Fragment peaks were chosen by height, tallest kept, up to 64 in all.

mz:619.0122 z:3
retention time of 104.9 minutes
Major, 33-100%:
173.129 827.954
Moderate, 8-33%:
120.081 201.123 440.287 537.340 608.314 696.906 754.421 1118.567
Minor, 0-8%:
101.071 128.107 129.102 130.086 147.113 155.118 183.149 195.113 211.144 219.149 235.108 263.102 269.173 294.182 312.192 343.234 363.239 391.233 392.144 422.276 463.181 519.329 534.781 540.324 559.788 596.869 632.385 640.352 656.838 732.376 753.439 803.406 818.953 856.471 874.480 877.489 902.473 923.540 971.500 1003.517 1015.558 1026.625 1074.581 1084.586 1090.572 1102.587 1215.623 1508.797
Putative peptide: TVFDEAIRAVLCPPPVK
Match confidence: 0.99
Not ruled out: none close
Chemical formula: C85H139N21O23S; Theoretical neutral mass: 1854.0073 Da; Mass error: +4.0 ppm; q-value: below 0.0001; Neutral mass: 1854.015 Da
Peak identities: Imm-F (120.081), y1-H2O (129.102), y1-NH3 (130.086), y1 (147.113), a2 (173.129), internal PP (195.113), b2 (201.123), internal FD-CO (235.108), internal FD (263.102), y5^2 (269.173), internal PPV (294.182), y3 (343.234), internal PPPV (391.233), internal FDE (392.144), y4-H2O (422.276), y4 (440.287), internal FDEA (463.181), y5 (537.340), y10^2 (540.324), y11^2 (596.869), y12^2 (632.385), y6 (640.352), y13^2 (696.906), y7 (753.439), y14^2 (754.421), y15-H2O^2 (818.953), y15^2 (827.954), y16^2 (877.489), y9 (923.540), b9 (1003.517), b10-H2O (1084.586), b10 (1102.587)

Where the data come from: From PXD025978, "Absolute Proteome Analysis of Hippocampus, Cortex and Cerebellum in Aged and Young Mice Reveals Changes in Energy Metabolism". The sample material stems from Mus musculus. Proteins were subjected to digestion with trypsin. Spectra from Q Exactive HF, fragmentation method HCD.